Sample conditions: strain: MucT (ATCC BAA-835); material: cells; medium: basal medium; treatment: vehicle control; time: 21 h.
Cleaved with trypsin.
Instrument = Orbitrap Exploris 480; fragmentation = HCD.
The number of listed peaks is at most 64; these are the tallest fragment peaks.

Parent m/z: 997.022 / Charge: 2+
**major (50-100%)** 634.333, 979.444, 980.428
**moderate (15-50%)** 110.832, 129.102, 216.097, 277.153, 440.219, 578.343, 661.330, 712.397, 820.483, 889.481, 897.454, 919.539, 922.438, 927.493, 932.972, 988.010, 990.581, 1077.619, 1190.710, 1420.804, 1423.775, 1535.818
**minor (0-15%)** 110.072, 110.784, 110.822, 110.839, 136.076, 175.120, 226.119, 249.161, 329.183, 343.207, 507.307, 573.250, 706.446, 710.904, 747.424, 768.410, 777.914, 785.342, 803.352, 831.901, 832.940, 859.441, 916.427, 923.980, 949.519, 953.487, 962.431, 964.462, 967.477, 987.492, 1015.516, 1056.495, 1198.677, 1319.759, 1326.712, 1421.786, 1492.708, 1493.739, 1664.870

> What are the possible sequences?
SGALEDTELSAVNKAFGRK
Confidence: 99%

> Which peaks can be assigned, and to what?
y1-H2O 129.10
b3 216.10
b4 329.18
y3-NH3 343.21
b5-H2O 440.22
y4 507.31
b6 573.25
y5 578.34
y6 706.45
y13^2 710.90
y14^2 768.41
b8-H2O 785.34
b8 803.35
y7 820.48
y15^2 832.94
y16^2 889.48
b9 916.43
y8 919.54
b18^2 923.98
y18^2 953.49
prec-H2O^2 988.01
y9 990.58
b11-H2O 1056.50
y10 1077.62
y11 1190.71
y12 1319.76
y13 1420.80
y14 1535.82
y15 1664.87

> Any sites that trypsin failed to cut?
Count: 2. Location: after K14 and R18.

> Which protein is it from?
Verru_Chthon cassette protein A (Amuc_0172, B2ULX2), residues 1267 to 1285 (other genes whose proteins hold it: 1).